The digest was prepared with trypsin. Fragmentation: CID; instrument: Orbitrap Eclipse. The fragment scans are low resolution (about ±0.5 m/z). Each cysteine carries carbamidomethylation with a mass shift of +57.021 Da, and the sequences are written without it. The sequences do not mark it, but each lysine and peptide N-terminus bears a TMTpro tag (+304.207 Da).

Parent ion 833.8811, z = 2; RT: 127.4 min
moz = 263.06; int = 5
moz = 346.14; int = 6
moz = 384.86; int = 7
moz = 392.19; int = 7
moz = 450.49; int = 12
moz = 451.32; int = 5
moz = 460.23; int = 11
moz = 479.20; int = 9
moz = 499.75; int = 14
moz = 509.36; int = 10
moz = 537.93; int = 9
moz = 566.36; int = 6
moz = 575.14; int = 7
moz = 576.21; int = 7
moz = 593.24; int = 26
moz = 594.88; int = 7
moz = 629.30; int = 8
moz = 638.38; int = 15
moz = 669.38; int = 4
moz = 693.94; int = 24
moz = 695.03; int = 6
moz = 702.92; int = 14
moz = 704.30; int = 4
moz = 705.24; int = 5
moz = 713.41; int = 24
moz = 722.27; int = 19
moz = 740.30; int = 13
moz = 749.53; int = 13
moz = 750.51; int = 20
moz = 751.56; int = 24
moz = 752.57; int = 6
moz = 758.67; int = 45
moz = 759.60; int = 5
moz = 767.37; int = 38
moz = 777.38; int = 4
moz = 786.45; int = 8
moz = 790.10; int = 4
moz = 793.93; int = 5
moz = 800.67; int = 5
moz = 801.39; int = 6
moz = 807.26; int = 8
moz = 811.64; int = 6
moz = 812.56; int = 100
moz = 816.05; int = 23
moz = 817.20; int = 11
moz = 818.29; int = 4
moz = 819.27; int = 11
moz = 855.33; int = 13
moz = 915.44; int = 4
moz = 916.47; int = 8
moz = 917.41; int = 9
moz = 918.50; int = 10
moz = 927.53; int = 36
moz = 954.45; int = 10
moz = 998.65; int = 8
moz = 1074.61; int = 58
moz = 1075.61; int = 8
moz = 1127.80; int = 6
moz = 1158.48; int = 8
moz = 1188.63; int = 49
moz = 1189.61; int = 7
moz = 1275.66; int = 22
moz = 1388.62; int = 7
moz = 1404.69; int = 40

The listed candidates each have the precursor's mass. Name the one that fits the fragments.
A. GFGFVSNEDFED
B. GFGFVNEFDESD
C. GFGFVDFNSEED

C
Count of matched b and y ions: 9 for A, 7 for B and 17 for C.

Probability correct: 99%
Fragment ions: 263.06 -> y2, 392.19 -> y3, 479.20 -> y4, 593.24 -> y5, 740.30 -> y6, 855.33 -> y7, 954.45 -> y8, 1158.48 -> y10, 509.36 -> b2, 566.36 -> b3, 713.41 -> b4, 812.56 -> b5, 927.53 -> b6, 1074.61 -> b7, 1188.63 -> b8, 1275.66 -> b9, 1404.69 -> b10, 575.14 -> y5-H2O, 722.27 -> y6-H2O, 1075.61 -> b7 13C, 1189.61 -> b8 13C